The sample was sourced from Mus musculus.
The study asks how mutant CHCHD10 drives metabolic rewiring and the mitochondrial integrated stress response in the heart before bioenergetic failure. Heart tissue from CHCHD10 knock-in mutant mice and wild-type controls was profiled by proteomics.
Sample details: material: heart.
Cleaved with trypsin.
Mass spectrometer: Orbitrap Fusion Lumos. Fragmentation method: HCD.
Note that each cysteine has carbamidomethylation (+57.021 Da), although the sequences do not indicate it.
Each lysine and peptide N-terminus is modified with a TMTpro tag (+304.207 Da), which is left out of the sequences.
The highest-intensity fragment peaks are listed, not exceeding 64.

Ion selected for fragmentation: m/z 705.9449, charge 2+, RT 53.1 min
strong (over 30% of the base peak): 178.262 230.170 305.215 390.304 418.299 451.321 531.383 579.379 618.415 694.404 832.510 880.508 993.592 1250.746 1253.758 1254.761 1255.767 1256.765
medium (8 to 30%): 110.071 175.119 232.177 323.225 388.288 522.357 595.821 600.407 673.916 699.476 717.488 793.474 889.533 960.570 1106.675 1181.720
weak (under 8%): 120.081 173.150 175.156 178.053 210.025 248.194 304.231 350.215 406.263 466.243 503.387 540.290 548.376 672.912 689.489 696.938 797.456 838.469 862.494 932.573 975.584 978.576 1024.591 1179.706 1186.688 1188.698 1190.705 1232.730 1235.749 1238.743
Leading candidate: IISVDGAK (prob. 0.99)
Molecular formula: C51[13C]14H113N11[15N]4O18
Monoisotopic mass: 1409.8739 Da
Precursor error: +0.9 ppm
Intensity explained: 57%
Bond coverage: 7 of 7
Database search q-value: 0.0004
Source protein: Homer protein homolog 2 (Homer2, Q9QWW1)
Taxon: Mus musculus
Stretches of unproven order: none
Ions assigned:
b1 418.299
y3 579.379
y1 451.321
b5 832.510
y7 993.592
b2 531.383
tag ion 305.215
y6 880.508
a1 390.304
y4 694.404
b3 618.415
b7 960.570
b4 717.488
b6 889.533
y5 793.474
y2 522.357
b4-H2O 699.476
b3-H2O 600.407
a4 689.489
a2 503.387
a7 932.573
precursor-H2O^2 696.938
y7-H2O 975.584
y6-H2O 862.494